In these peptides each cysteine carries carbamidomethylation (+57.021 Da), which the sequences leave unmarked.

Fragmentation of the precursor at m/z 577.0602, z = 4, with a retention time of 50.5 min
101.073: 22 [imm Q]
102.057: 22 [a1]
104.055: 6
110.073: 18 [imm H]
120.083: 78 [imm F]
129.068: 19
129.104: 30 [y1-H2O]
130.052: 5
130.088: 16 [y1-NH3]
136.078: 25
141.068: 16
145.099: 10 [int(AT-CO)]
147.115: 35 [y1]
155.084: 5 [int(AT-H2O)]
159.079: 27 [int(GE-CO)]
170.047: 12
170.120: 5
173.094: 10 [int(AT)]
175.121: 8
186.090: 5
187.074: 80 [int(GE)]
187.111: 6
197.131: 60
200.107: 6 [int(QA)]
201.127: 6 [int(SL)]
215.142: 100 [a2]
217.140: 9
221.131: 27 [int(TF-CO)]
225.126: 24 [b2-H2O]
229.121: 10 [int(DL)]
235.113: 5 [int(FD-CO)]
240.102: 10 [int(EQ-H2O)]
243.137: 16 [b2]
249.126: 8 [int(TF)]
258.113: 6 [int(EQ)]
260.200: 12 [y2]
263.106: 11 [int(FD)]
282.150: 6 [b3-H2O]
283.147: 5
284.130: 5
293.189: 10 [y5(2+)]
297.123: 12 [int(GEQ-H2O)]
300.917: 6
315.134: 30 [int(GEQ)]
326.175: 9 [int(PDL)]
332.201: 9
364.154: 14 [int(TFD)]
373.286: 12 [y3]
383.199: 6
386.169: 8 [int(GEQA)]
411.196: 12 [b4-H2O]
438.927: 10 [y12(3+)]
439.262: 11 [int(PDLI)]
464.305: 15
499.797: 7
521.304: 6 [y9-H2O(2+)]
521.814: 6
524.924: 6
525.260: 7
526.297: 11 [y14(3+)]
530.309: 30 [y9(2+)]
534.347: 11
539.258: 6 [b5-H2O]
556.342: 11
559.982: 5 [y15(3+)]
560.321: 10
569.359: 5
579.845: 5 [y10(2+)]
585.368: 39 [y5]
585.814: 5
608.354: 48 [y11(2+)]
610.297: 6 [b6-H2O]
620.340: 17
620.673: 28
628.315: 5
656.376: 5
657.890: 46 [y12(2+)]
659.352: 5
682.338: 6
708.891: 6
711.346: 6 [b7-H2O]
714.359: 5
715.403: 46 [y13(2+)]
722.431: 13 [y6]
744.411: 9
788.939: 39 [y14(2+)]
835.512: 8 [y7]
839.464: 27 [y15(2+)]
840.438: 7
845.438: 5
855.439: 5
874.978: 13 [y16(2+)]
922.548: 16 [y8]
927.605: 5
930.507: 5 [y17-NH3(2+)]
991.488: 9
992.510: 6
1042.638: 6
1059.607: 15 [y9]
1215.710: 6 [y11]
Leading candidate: EIGEQATFDVGVHSLHPDLIK - confident
Elemental formula: C103H161N27O33
Calculated monoisotopic mass: 2304.1750 Da
Precursor mass error: +15.9 ppm
Matched intensity: 73%
Bonds covered: 16 of 20
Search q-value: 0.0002
Precursor neutral mass: 2304.212 Da
Order not fixed by the main ion series: E1-I2, G3-Q5, P17-D18

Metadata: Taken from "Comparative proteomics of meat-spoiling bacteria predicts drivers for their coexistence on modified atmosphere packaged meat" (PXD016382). Sample details: material: bacterial cells; medium: meat simulation medium; time: exponential growth phase. The sample was digested using trypsin. Acquisition details: instrument Q Exactive HF-X, fragmentation HCD.